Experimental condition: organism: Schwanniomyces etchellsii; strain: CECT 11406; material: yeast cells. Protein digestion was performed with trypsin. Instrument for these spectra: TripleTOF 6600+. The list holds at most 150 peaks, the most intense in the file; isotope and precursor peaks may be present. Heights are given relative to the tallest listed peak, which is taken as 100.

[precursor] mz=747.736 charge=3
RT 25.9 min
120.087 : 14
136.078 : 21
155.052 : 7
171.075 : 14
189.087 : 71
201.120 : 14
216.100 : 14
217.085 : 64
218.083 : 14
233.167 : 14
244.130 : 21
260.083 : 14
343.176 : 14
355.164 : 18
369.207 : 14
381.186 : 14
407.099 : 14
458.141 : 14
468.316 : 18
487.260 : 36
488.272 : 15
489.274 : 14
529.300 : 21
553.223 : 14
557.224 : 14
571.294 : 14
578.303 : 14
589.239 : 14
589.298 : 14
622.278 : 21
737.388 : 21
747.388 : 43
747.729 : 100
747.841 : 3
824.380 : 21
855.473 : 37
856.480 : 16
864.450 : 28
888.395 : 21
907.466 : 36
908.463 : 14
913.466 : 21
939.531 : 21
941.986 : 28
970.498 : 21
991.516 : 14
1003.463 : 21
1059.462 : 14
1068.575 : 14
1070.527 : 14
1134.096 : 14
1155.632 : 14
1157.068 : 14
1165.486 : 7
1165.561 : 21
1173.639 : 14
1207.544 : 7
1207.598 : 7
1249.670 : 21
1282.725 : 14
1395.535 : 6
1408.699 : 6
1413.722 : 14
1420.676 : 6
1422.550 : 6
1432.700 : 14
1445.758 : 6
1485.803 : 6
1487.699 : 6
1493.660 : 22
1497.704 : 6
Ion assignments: 864.450 y8; 1155.632 y10; 578.303 y10^2; 907.466 y16^2; 529.300 b5; 1249.670 b11; 488.272 y9-NH3^2; 1413.722 y12-H2O; 939.531 b9-H2O; 1068.575 b10-H2O; 737.388 b13-NH3^2; 747.729 prec^3; 136.078 imm Y
Potential peptides:
* LADKTPALFEYKLDAGGYLR	0.90
Formula: C104H161N25O30
Bond coverage: 5 of 19
Measured neutral mass: 2240.186 Da